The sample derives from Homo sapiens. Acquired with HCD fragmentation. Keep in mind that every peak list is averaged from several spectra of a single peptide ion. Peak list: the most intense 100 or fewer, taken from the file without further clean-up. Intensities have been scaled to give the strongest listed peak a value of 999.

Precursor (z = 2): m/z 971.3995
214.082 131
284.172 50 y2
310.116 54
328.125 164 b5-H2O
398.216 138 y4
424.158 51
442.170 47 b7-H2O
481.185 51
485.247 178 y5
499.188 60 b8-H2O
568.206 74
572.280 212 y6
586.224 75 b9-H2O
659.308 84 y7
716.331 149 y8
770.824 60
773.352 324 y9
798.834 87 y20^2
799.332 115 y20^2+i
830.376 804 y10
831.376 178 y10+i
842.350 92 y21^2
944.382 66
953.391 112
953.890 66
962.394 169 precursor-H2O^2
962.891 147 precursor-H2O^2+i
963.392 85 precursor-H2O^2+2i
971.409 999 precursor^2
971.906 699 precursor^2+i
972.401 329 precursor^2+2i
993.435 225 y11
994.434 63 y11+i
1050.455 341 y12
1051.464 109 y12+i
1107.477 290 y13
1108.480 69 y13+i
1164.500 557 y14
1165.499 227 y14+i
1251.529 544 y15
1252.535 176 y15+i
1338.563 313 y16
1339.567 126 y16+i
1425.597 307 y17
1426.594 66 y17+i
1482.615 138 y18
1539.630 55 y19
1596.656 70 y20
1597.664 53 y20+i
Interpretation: GGGSSGGGSSSGGGYGGGSSSGGHK
Certainty: 99%
Other candidates: -
Monoisotopic mass: 1940.7845 Da
Protein: Keratin, type I cytoskeletal 10 (KRT10, P13645)
Location: 543-567
Residues whose order the peaks leave open: G1-S4, H24-K25